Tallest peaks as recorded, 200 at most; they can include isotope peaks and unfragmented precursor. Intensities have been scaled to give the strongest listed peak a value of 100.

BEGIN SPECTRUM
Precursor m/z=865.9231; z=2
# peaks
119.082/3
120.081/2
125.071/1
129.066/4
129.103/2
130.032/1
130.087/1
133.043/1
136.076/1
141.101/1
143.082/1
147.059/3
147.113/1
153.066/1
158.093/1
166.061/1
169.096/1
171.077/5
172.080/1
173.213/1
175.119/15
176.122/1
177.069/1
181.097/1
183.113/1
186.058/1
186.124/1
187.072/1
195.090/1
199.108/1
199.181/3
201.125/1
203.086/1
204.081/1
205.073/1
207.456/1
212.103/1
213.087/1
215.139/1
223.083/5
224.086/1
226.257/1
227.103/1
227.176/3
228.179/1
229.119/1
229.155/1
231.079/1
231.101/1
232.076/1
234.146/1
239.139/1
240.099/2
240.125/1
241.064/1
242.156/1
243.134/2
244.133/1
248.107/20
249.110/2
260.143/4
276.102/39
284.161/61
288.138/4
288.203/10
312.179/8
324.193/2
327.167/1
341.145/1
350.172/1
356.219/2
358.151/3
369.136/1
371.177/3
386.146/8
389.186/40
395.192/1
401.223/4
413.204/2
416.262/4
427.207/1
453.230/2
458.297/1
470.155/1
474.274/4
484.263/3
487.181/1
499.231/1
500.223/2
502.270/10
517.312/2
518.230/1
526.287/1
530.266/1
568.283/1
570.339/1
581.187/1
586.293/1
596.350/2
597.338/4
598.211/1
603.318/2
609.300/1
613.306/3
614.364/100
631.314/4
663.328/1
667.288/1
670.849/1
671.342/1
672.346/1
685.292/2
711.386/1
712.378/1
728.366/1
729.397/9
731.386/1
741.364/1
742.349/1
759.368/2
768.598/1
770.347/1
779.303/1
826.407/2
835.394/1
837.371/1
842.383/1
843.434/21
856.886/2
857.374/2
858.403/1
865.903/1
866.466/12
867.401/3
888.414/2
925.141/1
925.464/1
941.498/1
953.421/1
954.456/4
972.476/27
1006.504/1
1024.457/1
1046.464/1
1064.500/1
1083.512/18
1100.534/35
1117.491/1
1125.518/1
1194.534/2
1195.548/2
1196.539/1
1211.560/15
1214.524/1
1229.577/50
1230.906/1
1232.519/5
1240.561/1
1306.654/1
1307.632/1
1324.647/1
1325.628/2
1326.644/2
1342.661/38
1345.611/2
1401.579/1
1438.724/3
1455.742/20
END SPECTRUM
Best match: TC[+71.0371]LLEQENDPTQLR, 75%
Observed mass: 1729.832 Da
Explained peaks:
y1: 175.119
y2: 288.203
y3: 416.262
y4: 517.312
y5: 614.364
y6: 729.397
y7: 843.434
y8: 972.476
y9: 1100.534
y10: 1229.577
y11: 1342.661
y12: 1455.742
b2: 276.102
b3: 389.186
b4: 502.270
b5: 631.314
b6: 759.368
b7: 888.414
b9: 1117.491
y1-17: 158.093
y5-18: 596.350
y5-17: 597.338
y6-18: 711.386
y7-17: 826.407
y8-18: 954.456
y9-17: 1083.512
y10-18: 1211.560
y11-18: 1324.647
y11-17: 1325.628
y11-17^2: 663.328
y12-17: 1438.724
b3-18: 371.177
b4-18: 484.263
b5-18: 613.306
b6-18: 741.364
b6-17: 742.349
a2: 248.107
a4: 474.274
a5: 603.318
int(PT-18): 181.097
int(PT): 199.108
int(LL-28): 199.181
int(DP): 213.087
int(LE-28): 215.139
int(LL): 227.176
int(LE): 243.134
int(C[+71.0371]L-28): 260.143
int(C[+71.0371]L): 288.138
int(PTQ): 327.167
int(LLE): 356.219
int(C[+71.0371]LL): 401.223
int(QEND): 487.181
int(C[+71.0371]LLE): 530.266
y1 13C: 176.122
int(LL) 13C: 228.179
a2 13C: 249.110

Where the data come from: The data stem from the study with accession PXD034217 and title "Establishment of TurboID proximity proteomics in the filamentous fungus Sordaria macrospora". The sample was sourced from Sordaria macrospora. The proteins had been digested by trypsin. What were the spectra measured on? Q Exactive HF. Charge deconvolution was applied to those fragments whose charge was readable.